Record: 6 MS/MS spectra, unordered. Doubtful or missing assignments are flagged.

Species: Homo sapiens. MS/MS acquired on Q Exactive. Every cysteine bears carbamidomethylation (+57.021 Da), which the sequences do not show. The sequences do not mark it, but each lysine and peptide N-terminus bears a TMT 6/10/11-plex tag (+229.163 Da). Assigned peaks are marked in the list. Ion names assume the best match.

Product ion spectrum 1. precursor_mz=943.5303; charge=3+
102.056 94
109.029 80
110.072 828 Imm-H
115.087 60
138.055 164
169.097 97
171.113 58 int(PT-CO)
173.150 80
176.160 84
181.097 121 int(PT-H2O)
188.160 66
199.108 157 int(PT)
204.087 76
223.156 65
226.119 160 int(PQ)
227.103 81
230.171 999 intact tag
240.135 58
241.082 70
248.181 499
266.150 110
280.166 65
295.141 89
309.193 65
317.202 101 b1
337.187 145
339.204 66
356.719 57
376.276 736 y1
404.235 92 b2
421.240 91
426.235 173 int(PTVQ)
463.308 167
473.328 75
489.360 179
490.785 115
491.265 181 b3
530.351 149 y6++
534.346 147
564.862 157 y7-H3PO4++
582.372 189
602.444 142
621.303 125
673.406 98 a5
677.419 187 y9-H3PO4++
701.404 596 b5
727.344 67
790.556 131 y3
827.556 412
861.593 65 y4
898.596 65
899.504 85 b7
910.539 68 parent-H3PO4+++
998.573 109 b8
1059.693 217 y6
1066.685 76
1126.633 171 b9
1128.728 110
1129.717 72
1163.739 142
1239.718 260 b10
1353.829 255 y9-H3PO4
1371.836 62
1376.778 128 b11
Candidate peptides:
1. SSSPLPTVQLHPQS[Phospho]PTAGKK picked at isotope +1	99%

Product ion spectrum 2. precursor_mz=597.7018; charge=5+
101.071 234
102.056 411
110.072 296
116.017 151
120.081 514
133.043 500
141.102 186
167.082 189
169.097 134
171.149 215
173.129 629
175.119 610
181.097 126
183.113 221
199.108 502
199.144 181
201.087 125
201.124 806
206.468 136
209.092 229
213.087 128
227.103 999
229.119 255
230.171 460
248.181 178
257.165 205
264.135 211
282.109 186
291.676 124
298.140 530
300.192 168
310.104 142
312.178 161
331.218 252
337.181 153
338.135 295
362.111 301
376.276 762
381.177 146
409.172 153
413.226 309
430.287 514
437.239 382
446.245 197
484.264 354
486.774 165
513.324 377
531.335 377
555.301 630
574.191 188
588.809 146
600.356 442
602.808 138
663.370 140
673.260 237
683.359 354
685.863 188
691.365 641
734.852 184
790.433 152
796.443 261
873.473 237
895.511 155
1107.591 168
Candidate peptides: not identified

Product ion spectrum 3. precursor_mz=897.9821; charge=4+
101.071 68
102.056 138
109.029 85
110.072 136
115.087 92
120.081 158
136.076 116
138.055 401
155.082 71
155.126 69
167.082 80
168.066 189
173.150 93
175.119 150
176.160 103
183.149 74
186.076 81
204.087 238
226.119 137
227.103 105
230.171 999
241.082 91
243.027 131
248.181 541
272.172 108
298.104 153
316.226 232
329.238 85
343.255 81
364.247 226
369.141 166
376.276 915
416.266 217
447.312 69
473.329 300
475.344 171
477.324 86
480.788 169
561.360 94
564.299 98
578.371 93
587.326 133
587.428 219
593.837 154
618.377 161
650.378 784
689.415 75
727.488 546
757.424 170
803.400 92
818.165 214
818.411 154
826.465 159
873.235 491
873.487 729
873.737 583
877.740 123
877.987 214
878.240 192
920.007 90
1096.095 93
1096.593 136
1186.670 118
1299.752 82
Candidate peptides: no reliable match

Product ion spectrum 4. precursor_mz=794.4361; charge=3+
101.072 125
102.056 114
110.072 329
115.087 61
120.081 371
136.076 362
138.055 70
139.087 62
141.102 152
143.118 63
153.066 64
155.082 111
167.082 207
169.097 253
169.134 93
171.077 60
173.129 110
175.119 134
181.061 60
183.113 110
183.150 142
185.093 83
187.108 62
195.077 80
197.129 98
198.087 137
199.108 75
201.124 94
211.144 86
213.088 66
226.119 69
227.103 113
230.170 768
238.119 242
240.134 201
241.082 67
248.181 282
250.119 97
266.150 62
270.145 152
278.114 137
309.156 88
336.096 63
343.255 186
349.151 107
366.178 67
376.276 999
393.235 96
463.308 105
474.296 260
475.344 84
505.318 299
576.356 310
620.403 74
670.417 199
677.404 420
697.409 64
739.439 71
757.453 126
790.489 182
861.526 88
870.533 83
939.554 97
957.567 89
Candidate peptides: not identified

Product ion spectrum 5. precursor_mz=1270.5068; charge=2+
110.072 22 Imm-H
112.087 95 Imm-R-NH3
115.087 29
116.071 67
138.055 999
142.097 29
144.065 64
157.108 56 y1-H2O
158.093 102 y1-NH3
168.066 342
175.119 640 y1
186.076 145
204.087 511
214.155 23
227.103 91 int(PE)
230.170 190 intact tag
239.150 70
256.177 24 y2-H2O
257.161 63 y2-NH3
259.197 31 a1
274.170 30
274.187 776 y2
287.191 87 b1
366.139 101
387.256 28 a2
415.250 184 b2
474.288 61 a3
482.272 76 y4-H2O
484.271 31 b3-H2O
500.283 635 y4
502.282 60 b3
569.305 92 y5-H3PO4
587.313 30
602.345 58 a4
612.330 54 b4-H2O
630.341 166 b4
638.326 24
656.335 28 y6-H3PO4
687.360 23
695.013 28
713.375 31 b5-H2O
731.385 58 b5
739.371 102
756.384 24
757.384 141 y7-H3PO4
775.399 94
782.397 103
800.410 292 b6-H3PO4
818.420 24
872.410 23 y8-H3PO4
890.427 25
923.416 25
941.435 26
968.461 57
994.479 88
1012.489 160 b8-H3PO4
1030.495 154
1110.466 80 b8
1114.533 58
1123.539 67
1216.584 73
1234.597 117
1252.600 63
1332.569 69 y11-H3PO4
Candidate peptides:
1. GQSQTS[Phospho]PDHRS[Phospho]DTSS[Phospho]PEVR	85%
2. GQSQTS[Phospho]PDHRS[Phospho]DTS[Phospho]SPEVR	10%

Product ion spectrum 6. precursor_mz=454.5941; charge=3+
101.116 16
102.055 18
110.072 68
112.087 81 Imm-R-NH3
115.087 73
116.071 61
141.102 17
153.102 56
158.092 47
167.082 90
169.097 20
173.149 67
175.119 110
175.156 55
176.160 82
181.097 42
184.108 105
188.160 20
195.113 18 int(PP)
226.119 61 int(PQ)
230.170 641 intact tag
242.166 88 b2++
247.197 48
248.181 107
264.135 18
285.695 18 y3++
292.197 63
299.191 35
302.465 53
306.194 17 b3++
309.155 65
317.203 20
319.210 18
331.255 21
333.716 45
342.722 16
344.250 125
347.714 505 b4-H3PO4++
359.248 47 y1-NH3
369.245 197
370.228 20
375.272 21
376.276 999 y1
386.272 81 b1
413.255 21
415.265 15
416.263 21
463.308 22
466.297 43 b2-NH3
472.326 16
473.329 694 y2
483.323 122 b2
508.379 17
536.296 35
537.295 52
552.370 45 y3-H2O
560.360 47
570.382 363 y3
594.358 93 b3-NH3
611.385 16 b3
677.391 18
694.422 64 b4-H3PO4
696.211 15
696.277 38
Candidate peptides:
1. RPQT[Phospho]PPK	75%